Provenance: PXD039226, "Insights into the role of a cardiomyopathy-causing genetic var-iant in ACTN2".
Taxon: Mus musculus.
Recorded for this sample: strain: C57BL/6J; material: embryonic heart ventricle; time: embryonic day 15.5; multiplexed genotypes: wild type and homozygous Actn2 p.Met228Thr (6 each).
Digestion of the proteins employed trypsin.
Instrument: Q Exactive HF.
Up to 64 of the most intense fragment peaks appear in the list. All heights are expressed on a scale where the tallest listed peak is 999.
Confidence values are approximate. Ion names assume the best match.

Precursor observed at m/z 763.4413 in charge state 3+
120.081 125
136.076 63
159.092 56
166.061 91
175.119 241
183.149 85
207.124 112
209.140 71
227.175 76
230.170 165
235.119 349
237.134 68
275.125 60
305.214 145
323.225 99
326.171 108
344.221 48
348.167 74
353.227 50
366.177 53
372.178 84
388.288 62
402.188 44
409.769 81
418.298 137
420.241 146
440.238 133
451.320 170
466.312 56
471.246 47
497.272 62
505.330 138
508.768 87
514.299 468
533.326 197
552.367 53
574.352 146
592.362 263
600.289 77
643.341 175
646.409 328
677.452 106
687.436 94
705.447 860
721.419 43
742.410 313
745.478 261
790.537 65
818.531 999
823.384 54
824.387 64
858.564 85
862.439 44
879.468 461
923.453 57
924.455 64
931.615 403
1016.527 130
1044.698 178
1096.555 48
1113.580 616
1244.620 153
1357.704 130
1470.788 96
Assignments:
175.119: y1+
514.299: y4+
643.341: y5+
742.410: y6+
879.468: y7+
440.238: y7++
1016.527: y8+
508.768: y8++
1113.580: y9+
1244.620: y10+
1357.704: y11+
1470.788: y12+
418.298: b1+
505.330: b2+
592.362: b3+
705.447: b4+
818.531: b5+
931.615: b6+
1044.698: b7+
497.272: y4-NH3+
862.439: y7-NH3+
1096.555: y9-NH3+
574.352: b3-H2O+
687.436: b4-H2O+
677.452: a4+
790.537: a5+
207.124: int PH-CO
209.140: int HV-CO
227.175: int LI
235.119: int PH
237.134: int HV
275.125: int HH
326.171: int VEP
348.167: int HVE-H2O
366.177: int HVE
372.178: int PHH
471.246: int PHHV
600.289: int PHHVE
305.214: intact tag
Candidate: (tmtpro)-LSSLIILMPHHVEPLER, 0.99
Chemical formula: C98[13C]7H175N25[15N]2O27S
Monoisotopic mass: 2287.3047 Da
Precursor error: -1.1 ppm
Cleavages seen: 14 of 16
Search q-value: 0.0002
From protein: Serpin H1 (Serpinh1, P19324)
Neutral mass: 2287.302 Da
Residues whose order the peaks leave open: P14-E16